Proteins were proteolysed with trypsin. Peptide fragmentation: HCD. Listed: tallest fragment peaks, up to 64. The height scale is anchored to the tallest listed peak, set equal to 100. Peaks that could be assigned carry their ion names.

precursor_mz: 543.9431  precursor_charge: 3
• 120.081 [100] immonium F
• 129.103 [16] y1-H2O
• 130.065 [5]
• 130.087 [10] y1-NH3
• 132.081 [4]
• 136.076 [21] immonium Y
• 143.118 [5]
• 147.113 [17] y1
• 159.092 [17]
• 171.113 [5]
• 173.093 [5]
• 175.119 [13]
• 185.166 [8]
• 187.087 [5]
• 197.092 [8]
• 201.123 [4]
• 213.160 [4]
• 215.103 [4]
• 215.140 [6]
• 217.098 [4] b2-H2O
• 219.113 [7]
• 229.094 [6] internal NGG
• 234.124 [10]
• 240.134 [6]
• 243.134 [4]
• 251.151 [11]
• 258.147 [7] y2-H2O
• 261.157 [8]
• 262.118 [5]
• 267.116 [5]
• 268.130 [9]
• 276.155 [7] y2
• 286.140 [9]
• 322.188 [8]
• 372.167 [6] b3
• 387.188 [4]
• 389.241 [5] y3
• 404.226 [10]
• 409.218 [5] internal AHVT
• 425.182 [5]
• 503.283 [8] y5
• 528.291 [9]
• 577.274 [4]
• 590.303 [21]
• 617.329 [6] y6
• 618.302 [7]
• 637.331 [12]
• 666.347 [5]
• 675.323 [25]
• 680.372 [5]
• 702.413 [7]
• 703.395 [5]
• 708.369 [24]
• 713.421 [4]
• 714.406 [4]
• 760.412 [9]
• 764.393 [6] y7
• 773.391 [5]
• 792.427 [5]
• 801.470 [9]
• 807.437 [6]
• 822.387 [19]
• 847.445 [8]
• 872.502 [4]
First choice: YAHVTFFFNGGLEK
Estimated confidence: very high, 99%
Next best: none in contention
Calculated monoisotopic mass: 1628.7987 Da
Error: +5.4 ppm
Intensity explained: 36%
Order not fixed by the main ion series: Y1-H3, V4-F7
Looks chimeric with: NFYQC[Carbamidomethyl]ASGLWTQR/3 at m/z 544.25, with y1 175.119, b2 262.118, y3 404.226, b3 425.182, y4 590.303, y6 760.412, y7 847.445